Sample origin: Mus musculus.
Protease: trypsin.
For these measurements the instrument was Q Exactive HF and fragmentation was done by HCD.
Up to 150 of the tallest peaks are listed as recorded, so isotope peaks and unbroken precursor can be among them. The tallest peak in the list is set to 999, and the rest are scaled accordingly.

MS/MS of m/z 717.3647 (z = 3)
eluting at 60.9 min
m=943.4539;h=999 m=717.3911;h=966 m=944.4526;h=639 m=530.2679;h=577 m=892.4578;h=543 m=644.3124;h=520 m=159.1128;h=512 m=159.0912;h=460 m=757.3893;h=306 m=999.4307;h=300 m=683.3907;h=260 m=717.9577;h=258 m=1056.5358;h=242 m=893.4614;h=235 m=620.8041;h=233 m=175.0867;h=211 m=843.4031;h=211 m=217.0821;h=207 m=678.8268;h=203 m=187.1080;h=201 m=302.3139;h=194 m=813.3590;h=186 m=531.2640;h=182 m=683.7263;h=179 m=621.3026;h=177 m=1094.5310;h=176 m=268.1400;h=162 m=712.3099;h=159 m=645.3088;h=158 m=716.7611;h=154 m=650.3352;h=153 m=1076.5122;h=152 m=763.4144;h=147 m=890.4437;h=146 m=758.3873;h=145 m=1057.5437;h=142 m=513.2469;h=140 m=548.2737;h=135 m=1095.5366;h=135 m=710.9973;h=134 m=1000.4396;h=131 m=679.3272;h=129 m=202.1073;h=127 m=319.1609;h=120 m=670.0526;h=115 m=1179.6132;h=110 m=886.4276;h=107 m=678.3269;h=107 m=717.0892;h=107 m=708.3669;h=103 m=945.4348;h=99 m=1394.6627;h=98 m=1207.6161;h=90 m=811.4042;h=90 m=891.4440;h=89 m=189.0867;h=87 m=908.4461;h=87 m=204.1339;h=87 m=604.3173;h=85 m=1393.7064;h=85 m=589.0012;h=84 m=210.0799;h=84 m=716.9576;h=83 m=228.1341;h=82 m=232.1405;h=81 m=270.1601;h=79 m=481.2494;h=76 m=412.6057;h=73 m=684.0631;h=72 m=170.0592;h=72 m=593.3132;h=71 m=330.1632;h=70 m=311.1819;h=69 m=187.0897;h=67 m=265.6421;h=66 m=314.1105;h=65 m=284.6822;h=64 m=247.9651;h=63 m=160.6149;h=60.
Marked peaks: 232.1405 [y2]; 530.2679 [y5]; 265.6421 [y5²⁺]; 644.3124 [y6]; 757.3893 [y7]; 886.4276 [y8]; 943.4539 [y9]; 1056.5358 [y10]; 481.2494 [b4]; 908.4461 [b8]; 1094.5310 [b9]; 1207.6161 [b10]; 604.3173 [b10²⁺]; 1393.7064 [b12]; 513.2469 [y5-NH3]; 890.4437 [b8-H2O]; 1076.5122 [b9-H2O]; 228.1341 [internal IN]; 311.1819 [internal RPG]; 159.0912 [imm. W]; 758.3873 [y7 isotope]; 891.4440 [b8-H2O isotope]; 944.4526 [y9 isotope]; 1057.5437 [y10 isotope]; 1095.5366 [b9 isotope]
Possible peptides:
#1 (+42.01)-QRPGQGLEWIGEINPSNGR [uncertain]
Neutral mass: 2149.072 Da